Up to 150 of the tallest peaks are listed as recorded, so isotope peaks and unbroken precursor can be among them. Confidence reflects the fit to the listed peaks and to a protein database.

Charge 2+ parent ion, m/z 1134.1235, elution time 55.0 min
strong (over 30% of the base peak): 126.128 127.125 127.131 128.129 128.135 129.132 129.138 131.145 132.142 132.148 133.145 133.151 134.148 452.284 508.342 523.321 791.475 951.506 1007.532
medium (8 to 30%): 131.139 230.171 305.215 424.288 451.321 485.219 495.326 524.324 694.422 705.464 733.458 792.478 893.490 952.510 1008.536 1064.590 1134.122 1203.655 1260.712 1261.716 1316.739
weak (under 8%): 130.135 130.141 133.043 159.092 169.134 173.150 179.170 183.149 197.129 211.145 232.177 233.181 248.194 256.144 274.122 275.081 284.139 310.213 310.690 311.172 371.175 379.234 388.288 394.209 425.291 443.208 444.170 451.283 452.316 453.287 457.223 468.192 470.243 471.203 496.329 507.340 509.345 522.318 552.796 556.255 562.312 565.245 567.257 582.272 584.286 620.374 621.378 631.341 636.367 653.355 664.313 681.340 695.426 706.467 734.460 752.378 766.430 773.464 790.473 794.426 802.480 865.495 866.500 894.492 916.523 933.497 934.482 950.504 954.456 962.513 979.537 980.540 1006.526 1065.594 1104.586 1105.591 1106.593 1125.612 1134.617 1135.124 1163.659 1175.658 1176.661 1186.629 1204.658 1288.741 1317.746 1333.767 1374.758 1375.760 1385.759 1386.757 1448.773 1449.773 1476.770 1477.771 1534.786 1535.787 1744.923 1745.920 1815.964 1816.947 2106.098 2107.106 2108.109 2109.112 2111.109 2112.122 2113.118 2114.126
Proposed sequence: (tmtpro)-FAPIC(cam)NPVLC(cam)PWGK(tmtpro)
Confidence: 99%
Modifications: a TMTpro tag on the N-terminus, carbamidomethylation on C5, carbamidomethylation on C10 and a TMTpro tag on K14; Chemical formula: C93[13C]14H165N21[15N]4O24S2; Precursor mass error: +3.2 ppm; Matched intensity: 92%; Bonds covered: 13 of 13; Taxon: Homo sapiens; Measured neutral mass: 2266.232 Da
Peak labels:
- reporter, 126.128
- reporter, 127.125
- reporter, 127.131
- reporter, 128.129
- reporter, 128.135
- reporter, 129.132
- reporter, 129.138
- reporter, 130.135
- reporter, 130.141
- reporter, 131.139
- reporter, 131.145
- reporter, 132.142
- reporter, 132.148
- Imm-C(cam), 133.043
- reporter, 133.145
- reporter, 133.151
- reporter, 134.148
- Imm-W, 159.092
- int(PV-CO), 169.134
- int(PI-CO), 183.149
- int(PV), 197.129
- int(PI), 211.145
- int(PW-CO), 256.144
- int(IC(cam)), 274.122
- int(C(cam)N), 275.081
- int(PW), 284.139
- cleaved tag, 305.215
- int(PVL), 310.213
- int(NPV), 311.172
- int(PIC(cam)), 371.175
- a1, 424.288
- a1 13C, 425.291
- int(C(cam)PW), 444.170
- y1, 451.321
- b1, 452.284
- b1 13C, 453.287
- int(PVLC(cam)), 470.243
- int(C(cam)NPV), 471.203
- int(PIC(cam)N), 485.219
- a2, 495.326
- a2 13C, 496.329
- y2, 508.342
- y2 13C, 509.345
- b2, 523.321
- b2 13C, 524.324
- int(PIC(cam)NP), 582.272
- b3, 620.374
- b3 13C, 621.378
- int(PIC(cam)NPV), 681.340
- y3, 694.422
- y3 13C, 695.426
- a4, 705.464
- a4 13C, 706.467
- b4, 733.458
- b4 13C, 734.460
- y4-H2O, 773.464
- y4, 791.475
- y4 13C, 792.478
- a5, 865.495
- a5 13C, 866.500
- b5, 893.490
- b5 13C, 894.492
- y5-NH3, 934.482
- y5, 951.506
- y5 13C, 952.510
- a6, 979.537
- a6 13C, 980.540
- b6, 1007.532
- b6 13C, 1008.536
- y6, 1064.590
- y6 13C, 1065.594
- b7, 1104.586
- b7 13C, 1105.591
- b7 13C2, 1106.593
- precursor-NH3++, 1125.612
- precursor++, 1134.122
- precursor++ 13C, 1134.617
- precursor++ 13C2, 1135.124
- y7, 1163.659
- a8, 1175.658
- a8 13C, 1176.661
- b8-NH3, 1186.629
- b8, 1203.655
- b8 13C, 1204.658
- y8, 1260.712
- y8 13C, 1261.716
- a9, 1288.741
- b9, 1316.739
- b9 13C, 1317.746
- y9, 1374.758
- y9 13C, 1375.760
- a10, 1448.773
- a10 13C, 1449.773
- b10, 1476.770
- b10 13C, 1477.771
- y10, 1534.786
- y10 13C, 1535.787
- y12, 1744.923
- y12 13C, 1745.920
- y13, 1815.964

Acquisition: Organism of origin: Homo sapiens. The sample: material: cells; health: childhood B cell precursor acute lymphoblastic leukemia; extract: soluble protein after heat treatment; fraction: 56. Digestion enzyme: trypsin. Instrument: Q Exactive HF; fragmentation: HCD.